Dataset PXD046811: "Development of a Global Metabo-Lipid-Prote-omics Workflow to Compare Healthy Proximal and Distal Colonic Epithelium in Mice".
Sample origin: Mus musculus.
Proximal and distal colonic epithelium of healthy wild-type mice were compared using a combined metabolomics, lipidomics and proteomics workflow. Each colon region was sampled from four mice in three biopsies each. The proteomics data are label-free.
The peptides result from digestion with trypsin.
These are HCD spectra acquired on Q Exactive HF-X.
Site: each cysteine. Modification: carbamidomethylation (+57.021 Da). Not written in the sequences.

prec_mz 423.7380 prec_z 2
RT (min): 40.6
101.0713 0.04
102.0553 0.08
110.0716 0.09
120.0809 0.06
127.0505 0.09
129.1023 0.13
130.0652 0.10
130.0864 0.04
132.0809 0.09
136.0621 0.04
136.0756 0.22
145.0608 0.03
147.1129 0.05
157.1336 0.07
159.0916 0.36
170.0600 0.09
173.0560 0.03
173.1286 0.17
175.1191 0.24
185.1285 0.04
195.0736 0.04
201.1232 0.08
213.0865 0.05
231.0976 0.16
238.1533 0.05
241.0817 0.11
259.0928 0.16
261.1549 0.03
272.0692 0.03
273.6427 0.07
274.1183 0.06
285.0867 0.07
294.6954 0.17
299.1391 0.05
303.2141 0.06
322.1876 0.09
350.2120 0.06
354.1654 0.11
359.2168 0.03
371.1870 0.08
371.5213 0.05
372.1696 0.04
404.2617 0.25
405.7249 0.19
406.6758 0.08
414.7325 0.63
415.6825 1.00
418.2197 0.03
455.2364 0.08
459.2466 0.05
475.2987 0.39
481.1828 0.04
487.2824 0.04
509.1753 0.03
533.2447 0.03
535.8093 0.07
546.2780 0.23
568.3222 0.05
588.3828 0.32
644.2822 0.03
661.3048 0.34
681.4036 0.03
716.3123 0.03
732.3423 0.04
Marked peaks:
* 147.11 = y1 +K
* 475.30 = y4 +RAT
* 238.15 = y4^2
* 588.38 = y5 +L
* 294.70 = y5^2
* 359.22 = y6^2 +E
* 259.09 = b2 +EE
* 129.10 = y1-H2O
* 130.09 = y1-NH3
* 350.21 = y6-H2O^2
* 241.08 = b2-H2O
* 354.17 = b3-H2O
* 102.06 = a1
* 231.10 = a2
* 414.73 = precursor-H2O^2
Rank 1: EELRATK
Posterior probability: 0.60
Runners-up: EELARTK (prob. 0.35)